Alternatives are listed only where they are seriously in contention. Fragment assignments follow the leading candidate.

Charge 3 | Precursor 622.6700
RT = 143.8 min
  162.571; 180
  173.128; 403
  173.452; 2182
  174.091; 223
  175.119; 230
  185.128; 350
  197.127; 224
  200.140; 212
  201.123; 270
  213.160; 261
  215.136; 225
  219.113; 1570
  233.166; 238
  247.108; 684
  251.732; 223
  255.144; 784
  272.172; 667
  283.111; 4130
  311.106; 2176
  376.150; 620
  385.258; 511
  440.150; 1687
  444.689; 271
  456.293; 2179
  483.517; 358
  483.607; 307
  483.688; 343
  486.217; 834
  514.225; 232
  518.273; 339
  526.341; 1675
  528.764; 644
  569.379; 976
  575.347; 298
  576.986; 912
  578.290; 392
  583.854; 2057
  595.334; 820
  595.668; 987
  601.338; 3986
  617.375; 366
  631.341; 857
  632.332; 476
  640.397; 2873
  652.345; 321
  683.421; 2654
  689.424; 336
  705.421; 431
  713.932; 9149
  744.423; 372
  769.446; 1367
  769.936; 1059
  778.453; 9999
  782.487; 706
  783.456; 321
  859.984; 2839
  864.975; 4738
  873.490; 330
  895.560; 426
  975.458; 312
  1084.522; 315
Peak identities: 175.12 (y1) | 272.17 (y2) | 385.26 (y3) | 456.29 (y4) | 569.38 (y5) | 683.42 (y6) | 782.49 (y7) | 526.34 (y9(2+)) | 583.85 (y10(2+)) | 640.40 (y11(2+)) | 713.93 (y12(2+)) | 778.45 (y13(2+)) | 859.98 (y14(2+)) | 311.11 (b2) | 440.15 (b3) | 486.22 (b7(2+)) | 1084.52 (b8) | 255.14 (y2-17) | 575.35 (y10-17(2+)) | 705.42 (y12-17(2+)) | 769.45 (y13-18(2+)) | 769.94 (y13-17(2+)) | 247.11 (b2-64) | 376.15 (b3-64) | 283.11 (a2) | 601.34 (precursor-64(3+)) | 185.13 (LA internal) | 213.16 (LV internal)
Best hit: M(+15.99)YEFLDRLVNLALPR (confidence 0.99)
Precursor mass error: +0.7 ppm
Explained intensity: 73%
Bond coverage: 14 of 14
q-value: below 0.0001
Precursor neutral mass: 1864.988 Da

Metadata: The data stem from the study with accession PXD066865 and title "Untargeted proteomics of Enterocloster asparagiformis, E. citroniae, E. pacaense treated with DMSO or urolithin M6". Experimental condition: material: cell lysate; treatment: vehicle (DMSO); time: 4 h. The proteins had been digested by trypsin. The peptides were measured on Orbitrap Fusion.